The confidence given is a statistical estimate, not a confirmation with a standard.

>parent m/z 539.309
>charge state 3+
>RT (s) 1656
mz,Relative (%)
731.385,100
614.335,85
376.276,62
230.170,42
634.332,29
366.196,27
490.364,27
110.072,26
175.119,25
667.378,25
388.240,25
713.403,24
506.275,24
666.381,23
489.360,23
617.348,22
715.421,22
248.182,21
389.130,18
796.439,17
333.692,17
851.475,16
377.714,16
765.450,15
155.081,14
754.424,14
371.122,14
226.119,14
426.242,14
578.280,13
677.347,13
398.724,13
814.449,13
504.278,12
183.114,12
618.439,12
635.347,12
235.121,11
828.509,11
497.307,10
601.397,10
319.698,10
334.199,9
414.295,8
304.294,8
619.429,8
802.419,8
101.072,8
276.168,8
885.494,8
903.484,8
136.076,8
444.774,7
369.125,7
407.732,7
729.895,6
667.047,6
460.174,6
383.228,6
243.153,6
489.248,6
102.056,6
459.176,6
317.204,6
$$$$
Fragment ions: intact tag = 230.170, H immonium = 110.072, y1 = 175.119, b4 = 666.381, b4^2 = 333.692, y7 = 851.475, y6^2 = 377.714, b5 = 765.450, y6 = 754.424, y7^2 = 426.242, y4 = 504.278, y2 = 276.168, b5^2 = 383.228, E immonium = 102.056
Peptide matches:
1) [TMT6plex]-LHGEVPHIEVTR (0.99)
Modifications: a TMT 6/10/11-plex tag on the N-terminus | Chemical formula: C69[13C]4H119N20[15N]O20 | Theoretical neutral mass: 1614.9045 Da | Explained intensity: 22% | Protein match: RAB11-binding protein RELCH (Relch, A0A8I5ZRA1) | Species: Rattus norvegicus | Residues whose order the peaks leave open: L1-E4, H7-I8, E9-V10
Probably co-isolated: [TMT6plex]-SAPEVTAPGAPAYR/3 at m/z 539.29, with b2 = 388.240, y4 = 506.275, b4 = 614.335, y6 = 634.332, b5 = 713.403, y7 = 731.385, y8 = 802.419, b6 = 814.449, b7 = 885.494

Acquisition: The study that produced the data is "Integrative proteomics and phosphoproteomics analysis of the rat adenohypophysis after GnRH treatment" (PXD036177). Organism: Rattus norvegicus. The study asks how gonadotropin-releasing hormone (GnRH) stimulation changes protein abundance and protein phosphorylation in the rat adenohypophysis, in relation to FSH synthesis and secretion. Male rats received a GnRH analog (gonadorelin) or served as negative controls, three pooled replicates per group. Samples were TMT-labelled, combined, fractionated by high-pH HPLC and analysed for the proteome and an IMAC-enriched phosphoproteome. Conditions of this sample: material: adenohypophysis; multiplexed conditions: negative control and GnRH (gonadorelin) treated. Digestion of the proteins employed trypsin. Instrument = Q Exactive HF; fragmentation = HCD.